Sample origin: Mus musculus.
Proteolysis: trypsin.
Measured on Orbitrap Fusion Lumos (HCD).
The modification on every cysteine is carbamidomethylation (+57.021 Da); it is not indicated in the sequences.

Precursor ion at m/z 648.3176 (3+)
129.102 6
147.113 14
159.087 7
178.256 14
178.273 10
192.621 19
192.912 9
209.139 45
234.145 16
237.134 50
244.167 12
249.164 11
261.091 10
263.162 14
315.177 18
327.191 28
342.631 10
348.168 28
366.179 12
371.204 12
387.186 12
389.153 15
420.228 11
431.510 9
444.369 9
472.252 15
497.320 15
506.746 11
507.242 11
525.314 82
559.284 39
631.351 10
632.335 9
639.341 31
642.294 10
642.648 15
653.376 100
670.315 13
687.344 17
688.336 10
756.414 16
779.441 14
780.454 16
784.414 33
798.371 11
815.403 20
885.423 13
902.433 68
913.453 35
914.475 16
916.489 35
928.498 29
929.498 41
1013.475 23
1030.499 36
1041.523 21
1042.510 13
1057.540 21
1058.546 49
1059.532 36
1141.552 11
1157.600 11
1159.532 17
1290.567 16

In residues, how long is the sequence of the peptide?
17 residues long.

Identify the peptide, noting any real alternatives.
RGTPIQMEQSQQSTHSK
Match probability: 99%
Lower-ranked matches: none in contention

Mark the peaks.
129.102 y1-H2O; 147.113 y1; 234.145 y2; 261.091 internal ME; 263.162 b5++; 315.177 b3; 327.191 b6++; 371.204 y3; 472.252 y4; 497.320 a5; 506.746 y9-H2O++; 507.242 y9-NH3++; 525.314 b5; 559.284 y5; 642.648 prec-NH3+++; 653.376 b6; 670.315 y6-NH3; 687.344 y6; 784.414 b7; 798.371 y7-NH3; 815.403 y7; 902.433 y8; 913.453 b8; 1013.475 y9-NH3; 1030.499 y9; 1041.523 b9; 1159.532 y10; 1290.567 y11